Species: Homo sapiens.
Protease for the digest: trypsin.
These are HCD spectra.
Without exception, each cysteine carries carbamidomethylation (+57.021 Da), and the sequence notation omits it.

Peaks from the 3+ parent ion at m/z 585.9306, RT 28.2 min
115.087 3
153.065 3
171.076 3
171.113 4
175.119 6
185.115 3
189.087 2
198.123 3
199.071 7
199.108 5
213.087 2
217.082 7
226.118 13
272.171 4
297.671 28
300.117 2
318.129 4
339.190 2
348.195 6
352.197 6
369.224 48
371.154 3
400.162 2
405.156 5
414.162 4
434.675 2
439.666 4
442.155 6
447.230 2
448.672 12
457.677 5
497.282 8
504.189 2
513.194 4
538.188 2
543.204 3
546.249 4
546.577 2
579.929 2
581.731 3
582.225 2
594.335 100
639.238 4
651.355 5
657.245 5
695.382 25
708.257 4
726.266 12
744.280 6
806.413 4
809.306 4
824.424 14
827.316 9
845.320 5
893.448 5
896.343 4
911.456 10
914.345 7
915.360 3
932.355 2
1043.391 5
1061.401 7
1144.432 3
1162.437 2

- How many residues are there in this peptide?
  Its length is 18 residues.

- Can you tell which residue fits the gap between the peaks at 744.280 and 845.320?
  The two peaks differ by 101.040; this matches threonine (T), residue mass 101.048.

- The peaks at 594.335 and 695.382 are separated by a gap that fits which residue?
  The peaks are 101.047 apart, matching threonine (T) with residue mass 101.048.

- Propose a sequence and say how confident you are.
  TPGN(deam)GDGGSTSETPQPPR - high, 99%

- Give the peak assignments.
  171.076 [int. ST-H2O], 171.113 [a_2], 175.119 [y_1], 185.115 [y_3^2], 189.087 [int. ST], 198.123 [int. PQ-CO], 199.071 [int. SE-H2O], 199.108 [b_2], 217.082 [int. SE], 226.118 [int. PQ], 272.171 [y_2], 297.671 [y_5^2], 300.117 [int. TSE-H2O], 318.129 [int. TSE], 339.190 [y_6-H2O^2], 348.195 [y_6^2], 352.197 [y_3-NH3], 369.224 [y_3], 371.154 [b_4], 442.155 [int. PGN(deam)GD], 447.230 [y_8-H2O^2], 497.282 [y_4], 543.204 [b_6], 579.929 [parent-H2O^3], 594.335 [y_5], 639.238 [b_8-H2O], 657.245 [b_8], 695.382 [y_6], 726.266 [b_9-H2O], 744.280 [b_9], 806.413 [y_7-H2O], 824.424 [y_7], 827.316 [b_10-H2O], 845.320 [b_10], 893.448 [y_8-H2O], 911.456 [y_8], 914.345 [b_11-H2O], 932.355 [b_11], 1043.391 [b_12-H2O], 1061.401 [b_12], 1144.432 [b_13-H2O], 1162.437 [b_13]

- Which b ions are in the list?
  b2, b4, b6, b8, b9, b10, b11, b12 and b13.